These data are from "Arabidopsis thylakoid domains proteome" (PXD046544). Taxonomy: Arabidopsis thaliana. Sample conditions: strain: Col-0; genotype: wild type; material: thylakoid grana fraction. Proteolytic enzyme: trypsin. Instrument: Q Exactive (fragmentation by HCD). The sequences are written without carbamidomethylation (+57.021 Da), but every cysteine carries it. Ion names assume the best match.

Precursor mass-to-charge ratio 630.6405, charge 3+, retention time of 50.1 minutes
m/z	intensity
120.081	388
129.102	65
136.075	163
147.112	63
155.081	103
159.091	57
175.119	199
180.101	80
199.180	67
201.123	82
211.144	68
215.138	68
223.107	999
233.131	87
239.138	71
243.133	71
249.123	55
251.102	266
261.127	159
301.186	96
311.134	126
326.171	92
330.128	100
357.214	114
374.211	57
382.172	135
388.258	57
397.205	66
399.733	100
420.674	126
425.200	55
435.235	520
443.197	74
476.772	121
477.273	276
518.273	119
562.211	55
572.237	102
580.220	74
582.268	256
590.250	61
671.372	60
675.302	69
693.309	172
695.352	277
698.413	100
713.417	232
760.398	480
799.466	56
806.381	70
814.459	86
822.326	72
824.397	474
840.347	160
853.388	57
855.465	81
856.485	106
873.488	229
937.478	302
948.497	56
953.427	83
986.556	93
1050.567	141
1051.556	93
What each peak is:
175.119	y1 +R
435.235	y3 +PY
582.268	y4 +M[Oxidation]
695.352	y5 +L
824.397	y6 +E
937.478	y7 +L
1050.567	y8 +I
251.102	b2 +SY
580.220	b5 +EEA
693.309	b6 +L
840.347	b7 +M[Oxidation]
953.427	b8 +I
518.273	y4-CH4SO
760.398	y6-CH4SO
806.381	y6-H2O
562.211	b5-H2O
675.302	b6-H2O
822.326	b7-H2O
223.107	a2
215.138	LE-CO internal
233.131	LM[Oxidation]-CO internal
243.133	LE internal
261.127	LM[Oxidation] internal
330.128	EEA internal
374.211	LM[Oxidation]I internal
136.075	Y immonium
Hits:
  SYEEALM[Oxidation]ILELM[Oxidation]PYR: 0.99
Formula: C84H132N18O27S2 | Theoretical neutral mass: 1888.8951 Da | Precursor error: +2.4 ppm | Share of listed intensity explained: 58% | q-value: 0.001 | Taxon: Arabidopsis thaliana | Observed mass: 1888.900 Da